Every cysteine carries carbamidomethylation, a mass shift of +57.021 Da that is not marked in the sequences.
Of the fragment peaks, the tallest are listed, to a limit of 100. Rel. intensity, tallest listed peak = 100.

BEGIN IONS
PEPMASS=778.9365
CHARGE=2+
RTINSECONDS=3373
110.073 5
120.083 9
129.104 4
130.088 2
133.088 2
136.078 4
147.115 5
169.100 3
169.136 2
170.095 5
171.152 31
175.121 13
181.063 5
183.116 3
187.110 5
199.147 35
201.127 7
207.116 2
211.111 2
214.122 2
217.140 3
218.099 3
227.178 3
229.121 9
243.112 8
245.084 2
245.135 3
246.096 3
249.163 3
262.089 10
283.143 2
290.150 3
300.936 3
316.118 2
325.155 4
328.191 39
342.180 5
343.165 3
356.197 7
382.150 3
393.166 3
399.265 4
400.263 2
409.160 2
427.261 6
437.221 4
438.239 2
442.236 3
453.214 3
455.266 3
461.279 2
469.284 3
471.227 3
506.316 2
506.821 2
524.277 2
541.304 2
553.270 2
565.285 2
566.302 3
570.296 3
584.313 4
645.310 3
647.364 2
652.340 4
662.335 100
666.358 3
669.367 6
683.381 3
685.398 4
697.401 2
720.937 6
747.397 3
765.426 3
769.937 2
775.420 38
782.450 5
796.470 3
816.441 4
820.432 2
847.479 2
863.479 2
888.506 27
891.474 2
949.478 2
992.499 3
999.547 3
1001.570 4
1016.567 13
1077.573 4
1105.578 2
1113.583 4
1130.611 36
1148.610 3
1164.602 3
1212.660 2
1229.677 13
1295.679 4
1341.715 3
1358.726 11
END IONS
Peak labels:
m/z 120.08: immonium F
m/z 171.15: a2
m/z 175.12: y1
m/z 199.15: b2
m/z 201.13: internal VE-CO
m/z 211.11: internal VE-H2O
m/z 214.12: internal VN
m/z 227.18: internal LL
m/z 229.12: internal VE
m/z 243.11: internal NQ
m/z 290.15: y2
m/z 325.16: internal EVN-H2O
m/z 328.19: b3
m/z 342.18: internal VNQ
m/z 343.17: internal EVN
m/z 356.20: internal NQL
m/z 399.27: a4
m/z 427.26: b4
m/z 437.22: y3
m/z 442.24: internal VEVN
m/z 455.27: internal VNQL
m/z 469.28: internal NQLL
m/z 471.23: internal EVNQ
m/z 524.28: b5-NH3
m/z 541.30: b5
m/z 565.29: y4
m/z 645.31: y5-NH3
m/z 652.34: b6-NH3
m/z 662.34: y5
m/z 669.37: b6
m/z 765.43: b7-NH3
m/z 769.94: prec-H2O^2
m/z 775.42: y6
m/z 782.45: b7
m/z 888.51: y7
m/z 999.55: y8-NH3
m/z 1016.57: y8
m/z 1113.58: y9-NH3
m/z 1130.61: y9
m/z 1212.66: y10-NH3
m/z 1229.68: y10
m/z 1358.73: y11
Suggested sequence: VVEVNQLLPQFDR
Certainty: near certain
Other possibilities: none in contention
Formula: C70H113N19O21
Calculated monoisotopic mass: 1555.8358 Da
Precursor error: +14.5 ppm
Explained intensity: 73%
Cleavages seen: 11 of 12
Neutral mass: 1555.858 Da
Stretches of unproven order: none
Likely co-fragmented peptide: NM(+15.99)FATESIWNSIK/2 at m/z 778.89, with y1 147.12, b2 262.09, b3 409.16, y4 461.28, y5 647.36, y7 847.48, y9 1077.57, y10 1148.61, y11 1295.68

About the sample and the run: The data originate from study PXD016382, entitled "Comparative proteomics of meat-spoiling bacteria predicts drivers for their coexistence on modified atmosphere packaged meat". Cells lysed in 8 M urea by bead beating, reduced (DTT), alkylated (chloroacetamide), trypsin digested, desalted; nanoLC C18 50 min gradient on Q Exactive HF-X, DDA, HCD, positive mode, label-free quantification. Conditions of this sample: material: bacterial cells; medium: meat simulation medium; time: exponential growth phase. The enzyme used for digestion was trypsin. Acquired on Q Exactive HF-X with HCD.